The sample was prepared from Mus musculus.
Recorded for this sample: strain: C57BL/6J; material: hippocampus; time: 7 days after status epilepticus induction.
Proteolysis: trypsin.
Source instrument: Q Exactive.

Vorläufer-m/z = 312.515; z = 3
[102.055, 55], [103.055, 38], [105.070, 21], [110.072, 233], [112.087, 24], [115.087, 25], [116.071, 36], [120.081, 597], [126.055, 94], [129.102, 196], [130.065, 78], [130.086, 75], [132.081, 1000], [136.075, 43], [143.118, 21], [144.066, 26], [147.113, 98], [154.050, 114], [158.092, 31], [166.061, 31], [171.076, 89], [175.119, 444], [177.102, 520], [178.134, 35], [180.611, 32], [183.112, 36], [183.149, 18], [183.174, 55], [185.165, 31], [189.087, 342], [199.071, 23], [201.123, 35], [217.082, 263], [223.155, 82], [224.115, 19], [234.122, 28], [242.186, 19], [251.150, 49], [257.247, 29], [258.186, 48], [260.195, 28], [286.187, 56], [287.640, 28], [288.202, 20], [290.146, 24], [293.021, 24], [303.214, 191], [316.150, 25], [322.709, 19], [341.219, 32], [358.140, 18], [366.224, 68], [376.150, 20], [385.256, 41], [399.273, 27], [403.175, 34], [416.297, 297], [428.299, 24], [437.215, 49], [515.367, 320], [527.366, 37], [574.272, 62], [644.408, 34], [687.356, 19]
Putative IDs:
1. YGAEVKLR (99%)
Modified residues: none
Chemical formula: C42H70N12O12
Matched intensity: 21%
Backbone bonds with an ion: 5 of 7
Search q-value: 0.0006
Neutral mass: 934.523 Da
Order taken from the database: Y1-A3
What each peak is:
- E immonium, 102.055
- R-NH3 immonium, 112.087
- Y immonium, 136.075
- y1-NH3+, 158.092
- y1+, 175.119
- y4++, 258.186
- y2+, 288.202
- y5++, 322.709
- y3-NH3+, 399.273
- y3+, 416.297
- y4+, 515.367
- y5+, 644.408